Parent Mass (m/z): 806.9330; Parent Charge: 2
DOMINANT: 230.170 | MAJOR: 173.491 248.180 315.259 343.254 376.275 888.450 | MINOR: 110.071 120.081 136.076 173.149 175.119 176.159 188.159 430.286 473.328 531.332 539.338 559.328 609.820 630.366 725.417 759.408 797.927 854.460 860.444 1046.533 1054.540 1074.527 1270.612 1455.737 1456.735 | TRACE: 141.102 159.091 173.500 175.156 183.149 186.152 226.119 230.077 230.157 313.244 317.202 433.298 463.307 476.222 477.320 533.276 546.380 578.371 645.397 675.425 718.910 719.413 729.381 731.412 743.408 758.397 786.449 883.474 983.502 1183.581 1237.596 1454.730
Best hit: [TMT6plex]-ISEAEEWYK[TMT6plex], very strong
Mods: a TMT 6/10/11-plex tag on the N-terminus and a TMT 6/10/11-plex tag on K9
Calculated monoisotopic mass: 1611.8550 Da
Precursor error: -2.2 ppm
Intensity explained: 61%
Backbone bonds with an ion: 8 of 8
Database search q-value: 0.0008
Measured neutral mass: 1611.851 Da
Assignments: Y immonium 136.076, W immonium 159.091, cleaved tag 230.170, a1 315.259, b1 343.254, y1 376.275, b2 430.286, a3 531.332, y2 539.338, b3 559.328, b4 630.366, y3 725.417, a5 731.412, b5 759.408, prec-18^2 797.927, y4 854.460, b6 888.450, y5 983.502, a7 1046.533, y6 1054.540, b7 1074.527, y7 1183.581, b8 1237.596, y8 1270.612

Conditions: Biological source: Sus scrofa domesticus. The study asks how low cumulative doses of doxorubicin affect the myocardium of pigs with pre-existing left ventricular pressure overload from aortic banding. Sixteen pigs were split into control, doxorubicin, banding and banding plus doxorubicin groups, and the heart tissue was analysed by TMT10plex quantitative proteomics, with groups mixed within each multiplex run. Experimental condition: strain: Large White; material: myocardial tissue. Proteins were cut into peptides with trypsin. Fragment spectra were generated by HCD and measured on Orbitrap Fusion.